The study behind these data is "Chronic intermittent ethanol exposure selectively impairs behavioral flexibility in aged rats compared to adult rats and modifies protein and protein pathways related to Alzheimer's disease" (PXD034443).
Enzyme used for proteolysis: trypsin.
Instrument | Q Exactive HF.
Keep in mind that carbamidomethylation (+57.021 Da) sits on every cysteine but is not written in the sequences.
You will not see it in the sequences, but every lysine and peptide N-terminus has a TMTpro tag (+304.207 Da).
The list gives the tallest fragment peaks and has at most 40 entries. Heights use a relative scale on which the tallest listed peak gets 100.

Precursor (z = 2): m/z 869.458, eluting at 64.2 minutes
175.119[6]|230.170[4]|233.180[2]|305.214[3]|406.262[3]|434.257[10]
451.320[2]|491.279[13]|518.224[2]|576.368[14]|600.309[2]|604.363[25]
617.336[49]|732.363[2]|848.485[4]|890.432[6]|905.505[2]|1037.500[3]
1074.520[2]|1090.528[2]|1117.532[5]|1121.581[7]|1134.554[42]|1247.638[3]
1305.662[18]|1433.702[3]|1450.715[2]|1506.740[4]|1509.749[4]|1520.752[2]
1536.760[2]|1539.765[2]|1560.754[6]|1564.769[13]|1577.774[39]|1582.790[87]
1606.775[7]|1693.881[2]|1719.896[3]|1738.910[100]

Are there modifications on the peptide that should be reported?
The answer is no.

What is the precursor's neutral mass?
The m/z less the proton mass (1.00728), all multiplied by 2, is 1736.901 Da.

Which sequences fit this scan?
EGLPFGTDGTGNIR
Estimated confidence: near certain, 99%

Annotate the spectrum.
617.34 y6+
1134.55 y11+
604.36 b3+
576.37 a3+
491.28 b2+
434.26 b1+
1121.58 b8+
175.12 y1+
890.43 y9+
1117.53 y11-NH3+
848.49 b5+
1037.50 y10+
305.21 tag ion
406.26 a1+
1247.64 y12+
732.36 y7+
518.22 internal-PFGTD
1450.72 b12+
905.51 b6+
600.31 y6-NH3+

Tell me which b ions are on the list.
b1, b2, b3, b5, b6, b8 and b12.

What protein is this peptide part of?
Adhesion G protein-coupled receptor A1 (Adgra1, A0ABK0LBU6), residues 584 to 597 (other genes whose proteins hold it: 1).